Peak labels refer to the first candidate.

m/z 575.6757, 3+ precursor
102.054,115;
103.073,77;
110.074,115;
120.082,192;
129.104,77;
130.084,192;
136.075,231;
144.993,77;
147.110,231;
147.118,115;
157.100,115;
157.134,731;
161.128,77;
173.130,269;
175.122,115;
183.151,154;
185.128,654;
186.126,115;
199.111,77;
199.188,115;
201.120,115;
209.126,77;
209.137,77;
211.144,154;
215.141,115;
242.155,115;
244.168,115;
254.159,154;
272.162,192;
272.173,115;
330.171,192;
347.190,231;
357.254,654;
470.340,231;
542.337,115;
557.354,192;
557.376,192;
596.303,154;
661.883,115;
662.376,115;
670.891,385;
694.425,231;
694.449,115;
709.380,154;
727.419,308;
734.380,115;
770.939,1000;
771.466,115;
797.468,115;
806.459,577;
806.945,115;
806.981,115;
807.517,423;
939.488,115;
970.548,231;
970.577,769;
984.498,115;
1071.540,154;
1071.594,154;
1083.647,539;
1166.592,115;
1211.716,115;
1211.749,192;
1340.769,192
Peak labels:
110.074	immonium H
129.104	y1-H2O
130.084	y1-NH3
136.075	immonium Y
147.110	y1
157.134	a2
183.151	internal LP-CO
185.128	b2
211.144	internal LP
244.168	a3
272.162	b3
330.171	internal SLE
357.254	y3
470.340	y4
542.337	y9^2+
557.376	y5
661.883	y11-H2O^2+
662.376	y11-NH3^2+
670.891	y11^2+
694.425	y6
727.419	y12^2+
770.939	y13^2+
797.468	y14-H2O^2+
806.459	y14^2+
807.517	y7
970.577	y8
1083.647	y9
1211.716	y10
1340.769	y11
Match: IASLEQIYLHSLPIK [very strong, 99%]
PTMs: none
Chemical formula: C81H133N19O22
Theoretical neutral mass: 1723.9873 Da
Bonds covered: 13 of 14
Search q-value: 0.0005
Observed mass: 1724.005 Da

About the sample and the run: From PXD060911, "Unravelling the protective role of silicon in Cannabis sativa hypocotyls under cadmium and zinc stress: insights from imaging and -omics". In terms of species, the sample is from Cannabis sativa. About 50 mg hypocotyl lysed (PreOmics iST), homogenized, sequentially extracted into 3 cell wall protein fractions, Bradford quantified, 50 µg digested (iST); nanoLC (Eksigent NanoLC-425) coupled to TripleTOF 6600+. Experimental condition: material: hypocotyl; treatment: cadmium + silicon. The proteins underwent trypsin digestion. Tandem mass spectra were obtained on TripleTOF 6600 by means of CID fragmentation.